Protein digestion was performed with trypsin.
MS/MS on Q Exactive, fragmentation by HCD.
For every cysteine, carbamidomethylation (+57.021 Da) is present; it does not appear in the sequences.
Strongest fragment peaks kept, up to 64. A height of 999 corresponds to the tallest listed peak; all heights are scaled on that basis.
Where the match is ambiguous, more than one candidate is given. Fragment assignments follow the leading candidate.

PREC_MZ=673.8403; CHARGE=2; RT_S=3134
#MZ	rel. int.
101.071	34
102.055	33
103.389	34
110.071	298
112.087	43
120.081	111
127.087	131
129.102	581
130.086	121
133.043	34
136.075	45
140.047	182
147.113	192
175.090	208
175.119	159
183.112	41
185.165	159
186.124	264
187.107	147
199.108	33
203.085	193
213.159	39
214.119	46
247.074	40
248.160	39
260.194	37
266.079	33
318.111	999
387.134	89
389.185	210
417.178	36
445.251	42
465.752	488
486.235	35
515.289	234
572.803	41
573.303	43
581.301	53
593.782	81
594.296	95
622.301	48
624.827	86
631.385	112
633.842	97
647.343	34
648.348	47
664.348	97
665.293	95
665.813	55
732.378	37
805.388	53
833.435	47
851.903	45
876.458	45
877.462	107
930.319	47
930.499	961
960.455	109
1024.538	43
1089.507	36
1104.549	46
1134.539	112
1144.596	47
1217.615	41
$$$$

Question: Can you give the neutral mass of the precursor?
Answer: 1345.666 Da, i.e. (m/z − 1.00728) × 2.

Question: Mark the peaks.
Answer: imm(R-17) = 112.09 | a2 = 175.09 | y1 = 175.12 | b2 = 203.09 | MD internal = 247.07 | b3 = 318.11 | a4 = 389.19 | b4 = 417.18 | y9(2+) = 465.75 | y10(2+) = 515.29 | y11(2+) = 572.80 | y11(2+)+i = 573.30 | y6 = 631.39 | y8 = 833.44 | y9 = 930.50 | y11 = 1144.60

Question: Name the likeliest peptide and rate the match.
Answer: AMDVPSDKLSGAR - 0.99

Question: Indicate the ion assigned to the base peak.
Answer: Peak at m/z 318.111, assigned b3: the first 3 residues (AMD), charge 1+.

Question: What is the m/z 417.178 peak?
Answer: m/z 417.178 is b4: the first 4 residues (AMDV), charge 1+.

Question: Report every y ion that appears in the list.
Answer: y1, y6, y8, y9, y10 and y11.